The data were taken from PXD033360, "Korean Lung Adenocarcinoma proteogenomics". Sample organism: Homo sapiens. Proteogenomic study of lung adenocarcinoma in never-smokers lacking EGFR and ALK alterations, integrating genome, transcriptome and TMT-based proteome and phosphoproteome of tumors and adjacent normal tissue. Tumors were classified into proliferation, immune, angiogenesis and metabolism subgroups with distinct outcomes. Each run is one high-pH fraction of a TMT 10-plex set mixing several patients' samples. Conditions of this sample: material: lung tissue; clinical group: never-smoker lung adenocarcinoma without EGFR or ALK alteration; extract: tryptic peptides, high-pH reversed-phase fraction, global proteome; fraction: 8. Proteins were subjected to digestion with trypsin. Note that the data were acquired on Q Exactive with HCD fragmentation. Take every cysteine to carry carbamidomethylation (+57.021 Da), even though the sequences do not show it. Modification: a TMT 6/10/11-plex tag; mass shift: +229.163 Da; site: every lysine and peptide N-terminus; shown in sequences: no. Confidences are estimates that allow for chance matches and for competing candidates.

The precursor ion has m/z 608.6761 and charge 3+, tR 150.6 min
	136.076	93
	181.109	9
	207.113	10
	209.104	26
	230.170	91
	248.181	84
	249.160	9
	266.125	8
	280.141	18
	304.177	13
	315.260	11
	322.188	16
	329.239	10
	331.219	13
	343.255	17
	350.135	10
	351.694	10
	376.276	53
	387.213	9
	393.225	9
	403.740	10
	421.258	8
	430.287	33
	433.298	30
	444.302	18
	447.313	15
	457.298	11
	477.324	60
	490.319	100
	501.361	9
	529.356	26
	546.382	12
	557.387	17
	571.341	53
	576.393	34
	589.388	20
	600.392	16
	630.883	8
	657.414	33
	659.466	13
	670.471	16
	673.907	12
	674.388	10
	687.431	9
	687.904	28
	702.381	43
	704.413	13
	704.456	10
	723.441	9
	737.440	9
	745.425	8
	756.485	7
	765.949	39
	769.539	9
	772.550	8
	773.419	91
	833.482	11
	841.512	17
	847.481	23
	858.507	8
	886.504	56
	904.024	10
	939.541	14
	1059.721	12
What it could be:
1. VQNMALYADVGGK (prob. 0.99)
PTMs: only the fixed ones | Elemental formula: C75[13C]8H136N18[15N]2O23S | Theoretical neutral mass: 1823.0017 Da | Precursor error: +2.6 ppm | Explained intensity: 46% | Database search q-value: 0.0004 | Protein: Translocon-associated protein subunit delta (SSR4, P51571) | Location: 61-73 | Order not fixed by the main ion series: Y7-A8
Identified fragments: 376.276 (y(1)); 433.298 (y(2)); 490.319 (y(3)); 589.388 (y(4)); 704.413 (y(5)); 329.239 (b(1)); 457.298 (b(2)); 571.341 (b(3)); 702.381 (b(4)); 773.419 (b(5)); 886.504 (b(6)); 674.388 (a(4)); 745.425 (a(5)); 858.507 (a(6)); 350.135 (internal-YAD); 136.076 (immonium Y); 230.170 (whole tag)